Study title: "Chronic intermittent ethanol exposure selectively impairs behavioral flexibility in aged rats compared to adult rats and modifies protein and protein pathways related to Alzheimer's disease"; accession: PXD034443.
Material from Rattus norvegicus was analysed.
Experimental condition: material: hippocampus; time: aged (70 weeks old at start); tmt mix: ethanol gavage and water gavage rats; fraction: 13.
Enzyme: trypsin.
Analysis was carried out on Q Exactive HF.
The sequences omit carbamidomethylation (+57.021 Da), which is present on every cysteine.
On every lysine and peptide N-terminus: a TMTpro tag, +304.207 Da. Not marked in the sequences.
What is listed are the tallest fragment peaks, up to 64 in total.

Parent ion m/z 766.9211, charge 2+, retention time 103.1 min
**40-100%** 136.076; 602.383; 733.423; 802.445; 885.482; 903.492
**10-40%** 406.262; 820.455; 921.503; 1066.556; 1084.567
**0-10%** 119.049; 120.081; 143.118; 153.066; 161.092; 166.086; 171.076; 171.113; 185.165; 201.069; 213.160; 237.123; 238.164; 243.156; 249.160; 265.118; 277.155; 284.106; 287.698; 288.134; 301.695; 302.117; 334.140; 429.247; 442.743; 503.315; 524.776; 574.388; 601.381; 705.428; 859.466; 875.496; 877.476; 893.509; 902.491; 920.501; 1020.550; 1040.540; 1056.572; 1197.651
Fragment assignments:
ion	m/z
b6-H2O	903.492
b3	602.383
imm. Y	136.076
b4	733.423
b5-H2O	802.445
b6	921.503
b7	1084.567
b7-H2O	1066.556
b1	406.262
b5	820.455
y2	237.123
y1	166.086
b8	1197.651
a7	1056.572
VA internal	171.113
VA-CO internal	143.118
LV-CO internal	185.165
LV internal	213.160
b2	503.315
imm. F	120.081
YL internal	277.155
YL-CO internal	249.160
a3	574.388
TY internal	265.118
a6	893.509
a4	705.428
Putative peptide: TPVMSTYLVAF
Confidence: confident, 99%
Theoretical neutral mass: 1531.8281 Da; Share of listed intensity explained: 83%; Termini: one end was not made by the enzyme; Stretches of unproven order: none